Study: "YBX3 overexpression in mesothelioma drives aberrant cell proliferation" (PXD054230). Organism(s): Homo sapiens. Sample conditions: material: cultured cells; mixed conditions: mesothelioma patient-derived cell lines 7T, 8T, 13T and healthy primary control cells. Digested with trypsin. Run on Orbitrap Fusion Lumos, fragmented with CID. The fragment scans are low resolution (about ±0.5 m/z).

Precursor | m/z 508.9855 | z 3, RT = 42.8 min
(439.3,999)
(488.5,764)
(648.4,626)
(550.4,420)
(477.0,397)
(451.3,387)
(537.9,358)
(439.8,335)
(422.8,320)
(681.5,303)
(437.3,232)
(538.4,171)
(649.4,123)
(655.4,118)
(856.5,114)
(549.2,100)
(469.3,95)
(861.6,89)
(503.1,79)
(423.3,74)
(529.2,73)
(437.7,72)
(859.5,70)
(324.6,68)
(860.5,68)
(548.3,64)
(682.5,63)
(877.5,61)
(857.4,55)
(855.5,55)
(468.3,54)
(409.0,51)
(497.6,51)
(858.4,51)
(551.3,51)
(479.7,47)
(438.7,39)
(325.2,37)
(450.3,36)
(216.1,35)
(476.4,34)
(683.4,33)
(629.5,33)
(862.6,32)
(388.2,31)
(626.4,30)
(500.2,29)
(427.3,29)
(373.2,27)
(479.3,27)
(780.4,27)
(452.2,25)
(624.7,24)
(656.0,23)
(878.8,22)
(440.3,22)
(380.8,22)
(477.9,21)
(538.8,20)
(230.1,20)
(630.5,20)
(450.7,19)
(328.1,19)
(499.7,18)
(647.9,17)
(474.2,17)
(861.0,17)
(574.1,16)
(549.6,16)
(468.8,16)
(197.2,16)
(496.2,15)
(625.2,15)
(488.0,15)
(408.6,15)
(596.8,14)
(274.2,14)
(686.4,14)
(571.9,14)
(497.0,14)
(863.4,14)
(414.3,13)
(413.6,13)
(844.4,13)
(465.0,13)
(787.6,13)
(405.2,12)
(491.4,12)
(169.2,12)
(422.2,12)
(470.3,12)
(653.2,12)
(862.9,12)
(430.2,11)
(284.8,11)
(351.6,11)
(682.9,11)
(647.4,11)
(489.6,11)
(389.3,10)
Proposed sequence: SQK(tmtpro)PVMVK(tmtpro) (confident)
Matched intensity: 59%
Backbone bonds with an ion: 6 of 7
Species: Homo sapiens
Measured neutral mass: 1523.935 Da
Order not fixed by the main ion series: S1-Q2
Fragment assignments: y1 at 451.3; y2 at 550.4; y3 at 681.5; y4 at 780.4; y5 at 877.5; y5^2 at 439.3; y6^2 at 655.4; y6^3 at 437.3; b2 at 216.1; b3 at 648.4; b5^2 at 422.8; b6^2 at 488.5; b7^2 at 537.9; y1 iso1 at 452.2; y2 iso1 at 551.3; b3 iso1 at 649.4; y3 iso1 at 682.5